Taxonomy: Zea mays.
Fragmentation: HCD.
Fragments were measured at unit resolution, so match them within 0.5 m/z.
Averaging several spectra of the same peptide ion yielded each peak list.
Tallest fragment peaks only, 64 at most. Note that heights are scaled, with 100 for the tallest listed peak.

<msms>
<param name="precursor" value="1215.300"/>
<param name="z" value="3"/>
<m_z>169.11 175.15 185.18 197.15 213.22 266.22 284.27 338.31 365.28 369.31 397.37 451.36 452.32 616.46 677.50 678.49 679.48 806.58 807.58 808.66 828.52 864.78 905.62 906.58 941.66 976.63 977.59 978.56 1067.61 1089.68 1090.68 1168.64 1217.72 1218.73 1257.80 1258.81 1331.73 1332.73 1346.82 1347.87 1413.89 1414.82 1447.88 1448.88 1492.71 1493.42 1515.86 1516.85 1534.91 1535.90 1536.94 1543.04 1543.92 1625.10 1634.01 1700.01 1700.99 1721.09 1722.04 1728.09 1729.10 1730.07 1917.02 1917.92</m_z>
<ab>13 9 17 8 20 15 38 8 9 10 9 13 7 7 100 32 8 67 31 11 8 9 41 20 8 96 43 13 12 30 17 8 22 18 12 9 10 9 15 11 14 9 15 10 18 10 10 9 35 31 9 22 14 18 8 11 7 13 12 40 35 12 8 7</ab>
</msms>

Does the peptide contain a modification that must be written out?
None to report.

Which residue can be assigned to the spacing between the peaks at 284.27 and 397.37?
Between the peaks lies a gap of 113.10, matching leucine or isoleucine (L/I), for which the residue mass is 113.08.

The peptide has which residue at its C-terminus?
R, that is, arginine.

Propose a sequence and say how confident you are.
1. LVAIYTPVREDGVEGQPVSVSTEQIAVEPELYR [99%]

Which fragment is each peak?
677.50: y5+
976.63: y8+
806.58: y6+
977.59: y8+ 13C
905.62: y7+
1728.09: b16+
284.27: b3+
1534.91: y13+
1729.10: b16+ 13C
678.49: y5+ 13C
807.58: y6+ 13C
1535.90: y13+ 13C
1089.68: y9+
1217.72: y10+
1543.04: y28++ or b14+
906.58: y7+ 13C
213.22: b2+
1492.71: y27++
1218.73: y10+ 13C
1090.68: y9+ 13C
1447.88: y12+
266.22: b3-H2O+
1346.82: y11+
1413.89: b13+
1721.09: y15+
451.36: y3+
1257.80: b11+
1722.04: y15+ 13C
1347.87: y11+ 13C
1448.88: y12+ 13C
175.15: y1+
1414.82: b13+ 13C
397.37: b4+
864.78: b16++
1258.81: b11+ 13C
338.31: y2+
1917.02: y17+
1634.01: y14+
1917.92: y17+ 13C

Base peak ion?
The peak at m/z 677.50 is the ion y5+, which here means the last 5 residues (PELYR), charge 1+.

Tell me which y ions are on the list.
y1, y2, y3, y5, y6, y7, y8, y9, y10, y11, y12, y13, y14, y15, y17 and y27.

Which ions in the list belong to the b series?
b2, b3, b4, b11, b13 and b16.